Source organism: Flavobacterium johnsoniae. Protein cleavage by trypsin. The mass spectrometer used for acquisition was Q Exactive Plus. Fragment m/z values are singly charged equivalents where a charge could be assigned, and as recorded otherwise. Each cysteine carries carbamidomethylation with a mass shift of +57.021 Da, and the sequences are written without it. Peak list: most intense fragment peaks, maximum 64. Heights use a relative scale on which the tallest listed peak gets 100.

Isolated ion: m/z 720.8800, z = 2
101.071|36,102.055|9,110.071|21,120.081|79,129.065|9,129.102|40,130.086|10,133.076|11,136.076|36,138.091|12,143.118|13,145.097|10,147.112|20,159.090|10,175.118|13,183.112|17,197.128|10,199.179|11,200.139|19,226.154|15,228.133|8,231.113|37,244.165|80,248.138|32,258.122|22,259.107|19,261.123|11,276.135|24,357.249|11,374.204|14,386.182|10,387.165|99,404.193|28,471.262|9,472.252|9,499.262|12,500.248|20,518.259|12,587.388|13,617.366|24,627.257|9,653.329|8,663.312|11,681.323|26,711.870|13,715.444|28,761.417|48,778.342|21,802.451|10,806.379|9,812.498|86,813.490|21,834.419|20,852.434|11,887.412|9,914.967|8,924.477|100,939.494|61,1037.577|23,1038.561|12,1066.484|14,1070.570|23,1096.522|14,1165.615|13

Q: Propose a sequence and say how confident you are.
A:
- QFQIYGSPYLPK | secure

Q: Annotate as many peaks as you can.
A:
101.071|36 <a1>,102.055|9 <?>,110.071|21 <?>,120.081|79 <F immonium>,129.065|9 <?>,129.102|40 <y1-H2O>,130.086|10 <y1-NH3>,133.076|11 <?>,136.076|36 <Y immonium>,138.091|12 <?>,143.118|13 <?>,145.097|10 <?>,147.112|20 <y1>,159.090|10 <?>,175.118|13 <?>,183.112|17 <?>,197.128|10 <?>,199.179|11 <?>,200.139|19 <?>,226.154|15 <y2-H2O>,228.133|8 <?>,231.113|37 <?>,244.165|80 <y2>,248.138|32 <a2>,258.122|22 <b2-H2O>,259.107|19 <b2-NH3>,261.123|11 <PY internal>,276.135|24 <b2>,357.249|11 <y3>,374.204|14 <PYL internal>,386.182|10 <b3-H2O>,387.165|99 <b3-NH3>,404.193|28 <b3>,471.262|9 <PYLP internal>,472.252|9 <?>,499.262|12 <b4-H2O>,500.248|20 <b4-NH3>,518.259|12 <?>,587.388|13 <?>,617.366|24 <y5>,627.257|9 <?>,653.329|8 <?>,663.312|11 <b5-NH3>,681.323|26 <?>,711.870|13 <p-H2O^2>,715.444|28 <?>,761.417|48 <y7>,778.342|21 <?>,802.451|10 <?>,806.379|9 <b7-H2O>,812.498|86 <?>,813.490|21 <?>,834.419|20 <?>,852.434|11 <?>,887.412|9 <?>,914.967|8 <?>,924.477|100 <y8>,939.494|61 <?>,1037.577|23 <y9>,1038.561|12 <?>,1066.484|14 <b9-H2O>,1070.570|23 <?>,1096.522|14 <?>,1165.615|13 <y10>

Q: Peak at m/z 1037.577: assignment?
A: The annotation at m/z 1037.577 is y9, which stands for the last 9 residues (IYGSPYLPK), charge 1+.

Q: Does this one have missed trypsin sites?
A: None present.

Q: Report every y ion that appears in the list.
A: y1, y2, y3, y5, y7, y8, y9 and y10.

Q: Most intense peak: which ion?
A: The identity of the m/z 924.477 peak is y8: the last 8 residues (YGSPYLPK), charge 1+.